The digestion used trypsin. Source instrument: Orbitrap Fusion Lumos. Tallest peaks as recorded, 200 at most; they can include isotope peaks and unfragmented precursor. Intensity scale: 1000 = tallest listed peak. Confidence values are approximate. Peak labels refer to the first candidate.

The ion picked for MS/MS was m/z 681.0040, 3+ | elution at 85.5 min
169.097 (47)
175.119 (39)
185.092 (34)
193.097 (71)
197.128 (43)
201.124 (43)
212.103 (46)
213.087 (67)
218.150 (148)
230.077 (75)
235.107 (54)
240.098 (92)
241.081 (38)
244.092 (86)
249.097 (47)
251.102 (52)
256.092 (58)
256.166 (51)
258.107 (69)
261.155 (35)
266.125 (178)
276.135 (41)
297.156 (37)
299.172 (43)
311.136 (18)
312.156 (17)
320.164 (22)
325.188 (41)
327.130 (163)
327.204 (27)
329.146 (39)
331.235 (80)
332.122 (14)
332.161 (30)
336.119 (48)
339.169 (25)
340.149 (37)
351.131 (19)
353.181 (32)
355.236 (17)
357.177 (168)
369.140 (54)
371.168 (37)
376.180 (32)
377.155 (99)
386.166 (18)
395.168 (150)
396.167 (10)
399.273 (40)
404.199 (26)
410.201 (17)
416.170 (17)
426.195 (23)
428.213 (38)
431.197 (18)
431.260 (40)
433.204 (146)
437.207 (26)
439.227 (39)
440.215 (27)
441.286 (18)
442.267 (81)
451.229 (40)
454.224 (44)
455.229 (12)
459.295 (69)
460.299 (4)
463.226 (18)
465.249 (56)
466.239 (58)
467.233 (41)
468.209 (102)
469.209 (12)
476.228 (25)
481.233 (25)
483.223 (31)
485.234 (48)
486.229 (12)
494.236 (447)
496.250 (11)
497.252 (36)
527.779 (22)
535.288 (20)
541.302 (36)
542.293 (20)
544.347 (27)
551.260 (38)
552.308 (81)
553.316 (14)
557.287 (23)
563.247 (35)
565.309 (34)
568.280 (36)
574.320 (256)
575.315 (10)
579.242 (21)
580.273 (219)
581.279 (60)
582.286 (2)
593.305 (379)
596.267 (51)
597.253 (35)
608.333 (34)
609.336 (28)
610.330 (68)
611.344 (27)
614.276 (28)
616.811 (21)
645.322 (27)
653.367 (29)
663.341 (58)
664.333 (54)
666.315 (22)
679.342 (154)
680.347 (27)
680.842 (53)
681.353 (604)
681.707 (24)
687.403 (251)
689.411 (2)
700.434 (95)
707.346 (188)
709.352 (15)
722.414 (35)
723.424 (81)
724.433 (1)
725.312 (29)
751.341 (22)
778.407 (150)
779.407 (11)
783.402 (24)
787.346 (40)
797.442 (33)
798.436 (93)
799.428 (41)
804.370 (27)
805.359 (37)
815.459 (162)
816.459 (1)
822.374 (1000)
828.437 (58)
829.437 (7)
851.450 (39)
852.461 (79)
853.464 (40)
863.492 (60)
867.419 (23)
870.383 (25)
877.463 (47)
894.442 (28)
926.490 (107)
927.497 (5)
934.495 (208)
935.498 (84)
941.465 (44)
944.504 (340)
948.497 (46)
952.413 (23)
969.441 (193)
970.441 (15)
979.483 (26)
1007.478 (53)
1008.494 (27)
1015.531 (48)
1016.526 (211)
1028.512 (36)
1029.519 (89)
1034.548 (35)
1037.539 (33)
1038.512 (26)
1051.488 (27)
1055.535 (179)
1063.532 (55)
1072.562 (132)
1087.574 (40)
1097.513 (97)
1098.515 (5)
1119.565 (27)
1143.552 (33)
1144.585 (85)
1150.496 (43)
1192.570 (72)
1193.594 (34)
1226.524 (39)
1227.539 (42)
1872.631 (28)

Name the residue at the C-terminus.
K (lysine).

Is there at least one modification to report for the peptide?
Negative.

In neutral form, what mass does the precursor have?
First m/z − 1.00728, then × 3: 2039.990 Da.

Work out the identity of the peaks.
  218.150 y2
  331.235 y3
  459.295 y4
  574.320 y5
  687.403 y6
  815.459 y7
  944.504 y8
  1072.562 y9
  266.125 b2
  395.168 b3
  494.236 b4
  593.305 b5
  297.156 b5++
  707.346 b6
  822.374 b7
  969.441 b8
  1097.513 b9
  201.124 y2-NH3
  441.286 y4-H2O
  442.267 y4-NH3
  557.287 y5-NH3
  798.436 y7-NH3
  926.490 y8-H2O
  1055.535 y9-NH3
  527.779 y9-H2O++
  249.097 b2-NH3
  377.155 b3-H2O
  476.228 b4-H2O
  804.370 b7-H2O
  952.413 b8-NH3
  466.239 a4
  565.309 a5
  230.077 int(ND)
  240.098 int(QE-H2O)
  244.092 int(DQ)
  258.107 int(QE)
  276.135 int(FQ)
  329.146 int(VND)
  339.169 int(QEV-H2O)
  357.177 int(QEV)
  386.166 int(QEQ)
  428.213 int(VVND)
  485.234 int(QLDQ)
  460.299 y4 iso1
  816.459 y7 iso1
  927.497 y8-H2O iso1
  970.441 b8 iso1
  1098.515 b9 iso1

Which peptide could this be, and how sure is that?
HQEVVNDFQEQLDQLAK
Probability correct: 99%
Other contenders: none found
Likely interfering peptide: GYDYYGVLGLNK, 2+, precursor 681.34. Ions: y2 261.155, b3 336.119, y4 431.260, y5 544.347, y7 700.434